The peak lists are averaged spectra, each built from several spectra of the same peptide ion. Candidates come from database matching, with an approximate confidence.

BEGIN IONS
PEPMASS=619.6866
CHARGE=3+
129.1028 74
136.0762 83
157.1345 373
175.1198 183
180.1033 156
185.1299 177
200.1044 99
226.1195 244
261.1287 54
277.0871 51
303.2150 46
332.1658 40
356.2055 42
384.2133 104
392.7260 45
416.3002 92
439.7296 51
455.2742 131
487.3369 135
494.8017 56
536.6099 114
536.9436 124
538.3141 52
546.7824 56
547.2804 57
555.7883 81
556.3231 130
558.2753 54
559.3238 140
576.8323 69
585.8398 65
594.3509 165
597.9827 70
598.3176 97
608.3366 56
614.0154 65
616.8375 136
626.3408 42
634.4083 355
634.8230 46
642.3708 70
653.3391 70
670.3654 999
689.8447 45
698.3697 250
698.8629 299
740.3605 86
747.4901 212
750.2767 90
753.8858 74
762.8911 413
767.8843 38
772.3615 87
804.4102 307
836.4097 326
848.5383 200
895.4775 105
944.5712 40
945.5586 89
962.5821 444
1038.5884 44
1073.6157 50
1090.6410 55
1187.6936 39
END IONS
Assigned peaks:
175.1198,y1+ +R
303.2150,y2+ +K
416.3002,y3+ +I
487.3369,y4+ +A
634.4083,y5+ +F
747.4901,y6+ +L
848.5383,y7+ +T
962.5821,y8+ +N
1090.6410,y9+ +Q
1187.6936,y10+ +P
594.3509,y10++
356.2055,b3+ +RQA
455.2742,b4+ +V
556.3231,b5+ +T
670.3654,b6+ +N
384.2133,b7++ +P
895.4775,b8+ +Q
555.7883,b10++ +NT
944.5712,y8-H2O+
945.5586,y8-NH3+
1073.6157,y9-NH3+
585.8398,y10-NH3++
642.3708,y11-H2O++
538.3141,b5-H2O+
653.3391,b6-NH3+
439.7296,b8-NH3++
546.7824,b10-H2O++
547.2804,b10-NH3++
614.0154,precursor-NH3+++
157.1345,internal AI-CO
185.1299,internal AI
200.1044,internal QA
226.1195,internal PQ
Possible peptides: {"RQAVTNPQNTLFAIKR": 0.99}
Calculated mass: 1856.0381 Da
Bonds covered: 13 of 15
Species: Escherichia coli

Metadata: Sample species: Escherichia coli. Fragment ions were generated by HCD.